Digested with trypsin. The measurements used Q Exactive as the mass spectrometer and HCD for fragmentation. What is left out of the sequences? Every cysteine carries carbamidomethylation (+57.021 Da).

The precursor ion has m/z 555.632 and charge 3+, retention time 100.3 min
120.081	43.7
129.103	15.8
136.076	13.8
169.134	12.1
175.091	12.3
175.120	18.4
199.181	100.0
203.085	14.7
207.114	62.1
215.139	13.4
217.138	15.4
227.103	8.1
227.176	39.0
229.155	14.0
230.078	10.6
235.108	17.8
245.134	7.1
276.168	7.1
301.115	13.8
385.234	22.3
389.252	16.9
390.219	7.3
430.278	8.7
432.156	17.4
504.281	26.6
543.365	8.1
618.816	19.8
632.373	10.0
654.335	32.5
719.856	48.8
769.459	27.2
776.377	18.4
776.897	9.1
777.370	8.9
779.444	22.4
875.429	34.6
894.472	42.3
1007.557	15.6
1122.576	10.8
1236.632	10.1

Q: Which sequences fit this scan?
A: ILMANDIDFKDITR
Conf.: 0.99

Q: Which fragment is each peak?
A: 199.181 (a2), 719.856 (y12^2), 120.081 (immonium F), 894.472 (y7), 227.176 (b2), 654.335 (y11^2), 504.281 (y4), 779.444 (y6), 618.816 (y10^2), 175.120 (y1), 432.156 (int. MAND), 389.252 (y3), 1007.557 (y8), 217.138 (int. LM-CO), 203.085 (int. MA), 301.115 (int. AND), 215.139 (int. IT), 175.091 (int. MA-CO), 1122.576 (y9), 230.078 (int. ND), 1236.632 (y10), 632.373 (y5), 276.168 (y2), 245.134 (int. LM)

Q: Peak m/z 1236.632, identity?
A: Ion y10 is the peak at m/z 1236.632: the last 10 residues (NDIDFKDITR), charge 1+.

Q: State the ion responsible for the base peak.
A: m/z 199.181 is due to a2, that is, the first 2 residues (IL), charge 1+, minus CO.

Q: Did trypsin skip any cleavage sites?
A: Total missed: 1 (after K10).